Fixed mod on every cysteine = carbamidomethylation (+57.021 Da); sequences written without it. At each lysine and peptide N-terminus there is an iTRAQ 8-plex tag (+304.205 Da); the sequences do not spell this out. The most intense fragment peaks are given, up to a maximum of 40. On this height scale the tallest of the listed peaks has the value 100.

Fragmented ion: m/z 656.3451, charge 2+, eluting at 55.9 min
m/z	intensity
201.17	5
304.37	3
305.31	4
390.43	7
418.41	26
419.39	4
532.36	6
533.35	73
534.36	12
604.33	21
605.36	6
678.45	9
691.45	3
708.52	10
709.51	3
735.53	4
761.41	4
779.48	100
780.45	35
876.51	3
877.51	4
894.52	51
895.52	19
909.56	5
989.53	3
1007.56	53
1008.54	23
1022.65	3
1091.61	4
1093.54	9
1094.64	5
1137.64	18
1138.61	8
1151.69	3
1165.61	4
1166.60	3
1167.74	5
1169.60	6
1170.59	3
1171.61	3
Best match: IDTGW(diox)LDR (fairly high)
Modifications: dioxidation on W5; Molecular formula: C50[13C]7H90N15[15N]O19; Residues whose order the peaks leave open: none
Explained peaks:
779.48: y6
533.35: b2
894.52: y7
780.45: y6 iso1
418.41: b1
604.33: y4-NH3
895.52: y7 iso1
1137.64: b7
534.36: b2 iso1
678.45: y5
1138.61: b7 iso1
390.43: a1
605.36: y4-NH3 iso1
909.56: b5
419.39: b1 iso1
761.41: y6-H2O
877.51: y7-NH3
691.45: b4
876.51: y7-H2O
1022.65: b6

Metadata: Sample source (organism): Rattus rattus. Proteolysis was carried out with trypsin. The peptide ions were fragmented by CID; the mass spectrometer was LTQ Orbitrap Velos. MS2 resolution: low (0.5 m/z tolerance).